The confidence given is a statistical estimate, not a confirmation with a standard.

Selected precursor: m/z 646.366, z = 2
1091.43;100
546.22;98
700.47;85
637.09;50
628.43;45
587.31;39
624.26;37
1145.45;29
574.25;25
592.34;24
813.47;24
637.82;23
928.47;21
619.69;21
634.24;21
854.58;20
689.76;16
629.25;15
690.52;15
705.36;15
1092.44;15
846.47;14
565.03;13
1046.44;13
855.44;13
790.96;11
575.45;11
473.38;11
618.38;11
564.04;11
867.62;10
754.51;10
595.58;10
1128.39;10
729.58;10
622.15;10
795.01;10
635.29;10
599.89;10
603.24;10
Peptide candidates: {"TVYDILNNLVK": "99%"}
Modifications: none; Elemental formula: C59H98N14O18; Calculated mass: 1290.7184 Da; Explained intensity: 59%; Backbone bonds with an ion: 8 of 10; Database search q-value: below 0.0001; Source protein: Leucine-rich PPR motif-containing protein, mitochondrial (BEMITA_LOCUS11914, A0A9P0CH38); Residues: 387-397
Identified fragments:
473.38: y4
546.22: y9++
574.25: b5-H2O
575.45: b5-H2O isotope
587.31: y5
592.34: b5
637.09: prec-H2O++
700.47: y6
705.36: b6
813.47: y7
928.47: y8
1046.44: b9
1091.43: y9
1092.44: y9 isotope
1145.45: b10

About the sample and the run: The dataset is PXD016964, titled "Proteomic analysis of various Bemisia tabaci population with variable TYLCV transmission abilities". The material is from Bemisia tabaci. Conditions of this sample: material: whole adult insects; medium: cotton seedlings. Protein digestion was performed with trypsin. Note that the instrument was LTQ Orbitrap Velos. Expect fragment mass errors of up to 0.5 m/z.